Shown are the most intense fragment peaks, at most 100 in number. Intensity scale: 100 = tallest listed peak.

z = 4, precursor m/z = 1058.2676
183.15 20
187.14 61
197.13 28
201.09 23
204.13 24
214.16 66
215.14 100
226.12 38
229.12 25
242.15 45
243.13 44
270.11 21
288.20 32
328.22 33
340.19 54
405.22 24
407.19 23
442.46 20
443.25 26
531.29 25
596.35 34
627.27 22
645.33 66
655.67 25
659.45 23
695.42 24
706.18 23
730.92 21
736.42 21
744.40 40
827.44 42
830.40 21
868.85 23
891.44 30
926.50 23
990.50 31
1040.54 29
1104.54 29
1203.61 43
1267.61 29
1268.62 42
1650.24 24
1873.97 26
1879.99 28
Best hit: TLLIDIDPQANATSGFGLETGDEIENTFYNVM[Oxidation]VNGGEIR
Posterior probability: 90%
PTMs: oxidation on M32; Theoretical neutral mass: 4229.0110 Da; Share of listed intensity explained: 45%; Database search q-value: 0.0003; Precursor neutral mass: 4229.041 Da
Annotation: 288.20 is y2, 531.29 is y5, 645.33 is y6, 744.40 is y7, 891.44 is y8, 990.50 is y9, 1104.54 is y10, 1267.61 is y11, 215.14 is b2, 328.22 is b3, 827.44 is y8-CH4SO, 926.50 is y9-CH4SO, 1203.61 is y11-CH4SO, 197.13 is b2-H2O, 187.14 is a2, 1268.62 is y11 iso1

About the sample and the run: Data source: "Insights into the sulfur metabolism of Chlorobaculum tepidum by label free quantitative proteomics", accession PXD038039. The origin of the sample is Chlorobaculum tepidum TLS. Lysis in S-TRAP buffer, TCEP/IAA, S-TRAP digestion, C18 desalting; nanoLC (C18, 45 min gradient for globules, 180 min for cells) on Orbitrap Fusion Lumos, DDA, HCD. Sample conditions: material: whole cell lysate; time: 40 hours post incubation. The digesting enzyme was trypsin. Dissociation method: HCD.